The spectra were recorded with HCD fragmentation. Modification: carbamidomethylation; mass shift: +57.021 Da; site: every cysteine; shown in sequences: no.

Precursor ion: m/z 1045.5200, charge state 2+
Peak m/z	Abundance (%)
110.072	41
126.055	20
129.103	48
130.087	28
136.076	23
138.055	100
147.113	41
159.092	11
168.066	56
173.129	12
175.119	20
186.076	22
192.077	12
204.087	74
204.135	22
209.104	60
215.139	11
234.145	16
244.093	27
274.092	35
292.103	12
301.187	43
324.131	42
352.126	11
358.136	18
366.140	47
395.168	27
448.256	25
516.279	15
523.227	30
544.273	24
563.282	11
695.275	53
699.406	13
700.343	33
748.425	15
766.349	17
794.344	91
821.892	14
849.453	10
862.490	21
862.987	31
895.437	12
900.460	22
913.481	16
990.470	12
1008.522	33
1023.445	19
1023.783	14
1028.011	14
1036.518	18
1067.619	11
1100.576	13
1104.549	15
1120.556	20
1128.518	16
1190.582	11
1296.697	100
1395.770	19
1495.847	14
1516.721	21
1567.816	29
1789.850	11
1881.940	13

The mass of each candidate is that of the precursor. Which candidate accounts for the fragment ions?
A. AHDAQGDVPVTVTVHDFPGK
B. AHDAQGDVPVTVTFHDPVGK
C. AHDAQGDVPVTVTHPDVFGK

Option A. How many b and y ions match? 23 for A, 16 for B and 16 for C.

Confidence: 99%
Peak assignments: 147.113 y1, 204.135 y2, 301.187 y3, 448.256 y4, 563.282 y5, 700.343 y6, 900.460 y8, 1100.576 y10, 1296.697 y12, 1395.770 y13, 1567.816 y15, 1881.940 y18, 209.104 b2, 324.131 b3, 395.168 b4, 523.227 b5, 695.275 b7, 794.344 b8, 990.470 b10, 1190.582 b12, 821.892 b16^2, 1789.850 b17, 895.437 b17^2, 129.103 y1-18, 130.087 y1-17, 766.349 a8, 1036.518 prec-18^2, 110.072 H immonium